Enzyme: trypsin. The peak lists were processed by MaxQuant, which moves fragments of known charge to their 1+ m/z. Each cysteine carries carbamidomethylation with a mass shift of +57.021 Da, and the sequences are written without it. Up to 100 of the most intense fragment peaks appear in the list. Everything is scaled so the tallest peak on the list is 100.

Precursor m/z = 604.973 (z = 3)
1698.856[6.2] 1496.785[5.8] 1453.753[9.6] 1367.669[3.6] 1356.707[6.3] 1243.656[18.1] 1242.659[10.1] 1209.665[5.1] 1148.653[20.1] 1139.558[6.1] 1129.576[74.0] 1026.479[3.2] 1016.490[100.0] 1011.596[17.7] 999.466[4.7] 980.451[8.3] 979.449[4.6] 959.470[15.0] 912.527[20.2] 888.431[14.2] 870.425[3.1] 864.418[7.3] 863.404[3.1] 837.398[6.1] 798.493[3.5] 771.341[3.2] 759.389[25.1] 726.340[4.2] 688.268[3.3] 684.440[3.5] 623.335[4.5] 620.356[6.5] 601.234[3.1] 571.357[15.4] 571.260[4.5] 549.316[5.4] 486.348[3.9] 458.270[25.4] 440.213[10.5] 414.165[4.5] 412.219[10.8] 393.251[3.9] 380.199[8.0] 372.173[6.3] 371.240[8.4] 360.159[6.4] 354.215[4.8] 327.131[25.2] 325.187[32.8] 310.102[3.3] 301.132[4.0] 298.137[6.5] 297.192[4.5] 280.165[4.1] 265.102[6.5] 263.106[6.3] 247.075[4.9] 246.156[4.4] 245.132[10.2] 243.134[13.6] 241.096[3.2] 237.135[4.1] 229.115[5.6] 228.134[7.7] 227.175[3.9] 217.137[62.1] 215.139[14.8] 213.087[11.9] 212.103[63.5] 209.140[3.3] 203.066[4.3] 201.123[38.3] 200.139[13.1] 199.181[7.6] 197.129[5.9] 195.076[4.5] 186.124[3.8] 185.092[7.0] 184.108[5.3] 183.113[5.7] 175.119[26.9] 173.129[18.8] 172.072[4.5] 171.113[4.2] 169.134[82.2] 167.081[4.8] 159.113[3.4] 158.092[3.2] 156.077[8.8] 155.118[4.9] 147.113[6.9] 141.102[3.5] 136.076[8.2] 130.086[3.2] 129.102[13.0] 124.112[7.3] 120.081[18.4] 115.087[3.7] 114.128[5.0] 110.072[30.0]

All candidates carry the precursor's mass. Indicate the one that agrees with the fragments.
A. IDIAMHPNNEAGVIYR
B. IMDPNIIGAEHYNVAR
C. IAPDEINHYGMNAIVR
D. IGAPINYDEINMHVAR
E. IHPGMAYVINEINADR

Candidate B. Matching the b and y ions to the spectrum gives 2 for A, 14 for B, 1 for C, 3 for D and 1 for E.

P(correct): 99%
Peak assignments: 110.072 -> immonium H, 136.076 -> immonium Y, 158.092 -> y1-17, 175.119 -> y1, 217.137 -> a2, 245.132 -> b2, 246.156 -> y2, 325.187 -> int PNI, 327.131 -> int DPN, 360.159 -> b3, 380.199 -> y6^2, 440.213 -> int DPNI, 571.260 -> b5, 726.340 -> b13-17^2, 759.389 -> y6, 870.425 -> y7-18, 888.431 -> y7, 959.470 -> y8, 999.466 -> y9-17, 1016.490 -> y9, 1129.576 -> y10, 1242.659 -> y11, 1356.707 -> y12, 1453.753 -> y13